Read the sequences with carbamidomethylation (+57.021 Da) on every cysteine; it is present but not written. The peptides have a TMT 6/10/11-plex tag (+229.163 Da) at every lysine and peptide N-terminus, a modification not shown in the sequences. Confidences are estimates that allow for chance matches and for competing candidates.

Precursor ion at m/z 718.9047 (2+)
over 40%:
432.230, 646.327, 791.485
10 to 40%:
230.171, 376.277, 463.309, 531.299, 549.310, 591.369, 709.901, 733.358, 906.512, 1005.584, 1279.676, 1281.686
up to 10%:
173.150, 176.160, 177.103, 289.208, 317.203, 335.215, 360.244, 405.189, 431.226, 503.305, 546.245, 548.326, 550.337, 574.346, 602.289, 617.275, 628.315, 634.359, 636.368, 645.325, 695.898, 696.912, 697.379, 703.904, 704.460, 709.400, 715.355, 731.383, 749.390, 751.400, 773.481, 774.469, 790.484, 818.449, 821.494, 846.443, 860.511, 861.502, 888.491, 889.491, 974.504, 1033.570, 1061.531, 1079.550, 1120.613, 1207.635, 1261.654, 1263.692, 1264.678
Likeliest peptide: SDVN(deam)SIQSK
Estimated confidence: confident
Molecular formula: C55[13C]8H107N13[15N]2O22 | Theoretical neutral mass: 1435.7924 Da | Cleavages seen: 8 of 8 | From protein: Uncharacterized protein (CHLRE_06g298500v5, A0A2K3DQR9) | Stretches of unproven order: none
Fragment ions:
646.327  b(4)
791.485  y(5)
432.230  b(2)
906.512  y(6)
230.171  tag ion
709.901  precursor-H2O++
531.299  b(3)
1005.584  y(7)
463.309  y(2)
591.369  y(3)
376.277  y(1)
733.358  b(5)
974.504  b(7)
846.443  b(6)
317.203  b(1)
574.346  y(3)-NH3
1120.613  y(8)
1061.531  b(8)
503.305  a(3)
889.491  y(6)-NH3
818.449  a(6)
289.208  a(1)
628.315  b(4)-H2O
773.481  y(5)-H2O
715.355  b(5)-H2O

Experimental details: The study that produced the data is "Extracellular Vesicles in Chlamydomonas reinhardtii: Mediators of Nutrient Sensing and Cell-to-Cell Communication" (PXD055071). Origin (species): Chlamydomonas reinhardtii. Sample conditions: material: extracellular vesicles from culture medium. Digestion enzyme: trypsin. The mass spectrometer used was Orbitrap Fusion, with HCD as the fragmentation method.